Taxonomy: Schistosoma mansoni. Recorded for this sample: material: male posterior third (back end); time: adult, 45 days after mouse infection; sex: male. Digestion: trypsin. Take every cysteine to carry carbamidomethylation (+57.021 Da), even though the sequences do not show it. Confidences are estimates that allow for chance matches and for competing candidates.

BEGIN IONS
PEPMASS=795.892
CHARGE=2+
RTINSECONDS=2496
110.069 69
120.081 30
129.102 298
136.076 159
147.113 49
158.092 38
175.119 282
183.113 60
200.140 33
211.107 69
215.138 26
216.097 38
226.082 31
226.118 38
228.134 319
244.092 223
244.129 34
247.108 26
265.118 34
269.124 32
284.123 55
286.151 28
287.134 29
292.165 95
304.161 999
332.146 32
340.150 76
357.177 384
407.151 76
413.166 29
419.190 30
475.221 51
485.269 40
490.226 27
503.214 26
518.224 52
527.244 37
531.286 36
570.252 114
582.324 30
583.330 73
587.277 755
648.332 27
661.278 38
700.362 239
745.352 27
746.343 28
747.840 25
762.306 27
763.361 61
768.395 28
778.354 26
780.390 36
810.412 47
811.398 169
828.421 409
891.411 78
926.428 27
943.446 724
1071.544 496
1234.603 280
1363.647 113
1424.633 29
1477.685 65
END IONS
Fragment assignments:
| m/z | ion |
|---|---|
| 175.119 | y1 +R |
| 304.161 | y2 +E |
| 419.190 | y3 +D |
| 490.226 | y4 +A |
| 587.277 | y5 +P |
| 700.362 | y6 +L |
| 828.421 | y7 +Q |
| 943.446 | y8 +D |
| 1071.544 | y9 +K |
| 1234.603 | y10 +Y |
| 1363.647 | y11 +E |
| 1477.685 | y12 +N |
| 228.134 | b2 +IN |
| 357.177 | b3 +E |
| 648.332 | b5 +YK |
| 763.361 | b6 +D |
| 891.411 | b7 +Q |
| 158.092 | y1-17 |
| 286.151 | y2-18 |
| 287.134 | y2-17 |
| 570.252 | y5-17 |
| 810.412 | y7-18 |
| 811.398 | y7-17 |
| 926.428 | y8-17 |
| 211.107 | b2-17 |
| 340.150 | b3-17 |
| 503.214 | b4-17 |
| 745.352 | b6-18 |
| 200.140 | a2 |
| 216.097 | int NE-28 |
| 226.082 | int NE-18 |
| 244.092 | int NE |
| 244.129 | int KD |
| 284.123 | int PAD |
| 292.165 | int YK |
| 413.166 | int PADE |
| 485.269 | int KDQL |
| 136.076 | imm(Y) |
Plausible peptides:
1) INEYKDQLPADER (0.99)
Share of listed intensity explained: 84%
Bond coverage: 12 of 12
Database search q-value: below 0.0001
Precursor neutral mass: 1589.769 Da